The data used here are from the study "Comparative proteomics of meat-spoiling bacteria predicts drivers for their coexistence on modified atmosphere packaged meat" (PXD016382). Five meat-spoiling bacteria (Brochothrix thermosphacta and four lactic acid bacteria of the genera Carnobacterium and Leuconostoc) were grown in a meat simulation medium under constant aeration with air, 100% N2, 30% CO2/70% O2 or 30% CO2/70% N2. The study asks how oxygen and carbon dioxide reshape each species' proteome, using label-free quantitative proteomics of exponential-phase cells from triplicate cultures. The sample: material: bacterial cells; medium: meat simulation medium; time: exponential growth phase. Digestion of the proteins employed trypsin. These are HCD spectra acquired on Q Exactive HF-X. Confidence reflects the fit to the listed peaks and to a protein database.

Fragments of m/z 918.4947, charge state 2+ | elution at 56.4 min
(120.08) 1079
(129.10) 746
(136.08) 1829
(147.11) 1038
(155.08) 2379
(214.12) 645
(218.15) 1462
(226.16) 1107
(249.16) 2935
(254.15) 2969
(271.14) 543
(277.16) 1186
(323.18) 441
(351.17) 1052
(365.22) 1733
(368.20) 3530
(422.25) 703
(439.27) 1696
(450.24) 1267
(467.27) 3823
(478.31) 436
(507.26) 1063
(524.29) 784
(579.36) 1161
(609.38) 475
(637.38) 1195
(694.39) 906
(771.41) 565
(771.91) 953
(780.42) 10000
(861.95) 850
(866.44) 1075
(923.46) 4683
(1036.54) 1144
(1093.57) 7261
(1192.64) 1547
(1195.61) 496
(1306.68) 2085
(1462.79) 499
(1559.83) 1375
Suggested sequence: IYPGVNVGIGGDDTLFAK (confidence 99%)
Theoretical neutral mass: 1834.9465 Da
Precursor error: +15.4 ppm
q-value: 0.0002
Measured neutral mass: 1834.975 Da
Residues whose order the peaks leave open: G4-V5, G11-D12
Ions assigned: 120.08 immonium F | 129.10 y1-H2O | 136.08 immonium Y | 147.11 y1 | 155.08 int(PG) | 214.12 int(VN) | 218.15 y2 | 249.16 a2 | 254.15 int(PGV) | 271.14 int(GVN) | 277.16 b2 | 365.22 y3 | 368.20 int(PGVN) | 467.27 int(PGVNV) | 478.31 y4 | 524.29 int(PGVNVG) | 579.36 y5 | 694.39 y6 | 771.41 y16-H2O^2+ | 771.91 y16-NH3^2+ | 780.42 y16^2+ | 861.95 y17^2+ | 866.44 y8 | 923.46 y9 | 1036.54 y10 | 1093.57 y11 | 1192.64 y12 | 1306.68 y13 | 1462.79 y15 | 1559.83 y16